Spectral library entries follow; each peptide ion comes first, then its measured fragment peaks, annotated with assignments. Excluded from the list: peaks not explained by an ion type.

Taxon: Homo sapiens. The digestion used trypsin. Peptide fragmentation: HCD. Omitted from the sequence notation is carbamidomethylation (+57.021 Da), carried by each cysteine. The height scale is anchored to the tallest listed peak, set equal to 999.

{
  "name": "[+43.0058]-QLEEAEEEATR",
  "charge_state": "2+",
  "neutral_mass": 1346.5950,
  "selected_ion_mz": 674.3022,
  "MZ": [243.13,259.09,268.13,276.17,285.15,347.20,372.18,397.17,414.20,476.25,605.29,665.30,734.33,805.37,916.40,934.41,1045.43,1063.45,1176.53],
  "rel": [96,122,195,135,467,174,134,230,152,263,475,104,927,927,185,975,133,842,999],
  "ion": ["int. LE","int. EE","b2-NH3","y2","b2","y3","int. LEE","b3-NH3","b3","y4","y5","precursor-H2O++","y6","y7","y8-H2O","y8","y9-H2O","y9","y10"]
}
Probability: 0.99

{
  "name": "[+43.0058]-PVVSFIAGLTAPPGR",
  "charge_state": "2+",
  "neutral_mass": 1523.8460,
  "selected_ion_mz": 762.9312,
  "MZ": [113.07,120.08,141.07,175.12,187.11,212.14,240.13,270.14,311.21,329.19,339.20,408.22,409.22,426.24,497.28,555.29,573.30,598.33,686.39,711.41,757.42,768.44,814.45,839.47,927.53,952.56,1010.57,1186.66,1285.72],
  "rel": [20,54,110,34,14,78,350,15,43,34,281,327,74,999,158,379,130,164,255,63,139,328,141,243,21,130,20,138,45],
  "ion": ["a1","imm(F)","b1","y1","int. VS","a2","b2","int. TAP","a3","y3","b3","b4-H2O","y4-NH3","y4","y5","b5-H2O","b5","y6","b6","y7","b7","y8","b8","y9","b9","y10","b10-H2O","y12","y13"]
}
Probability: 0.99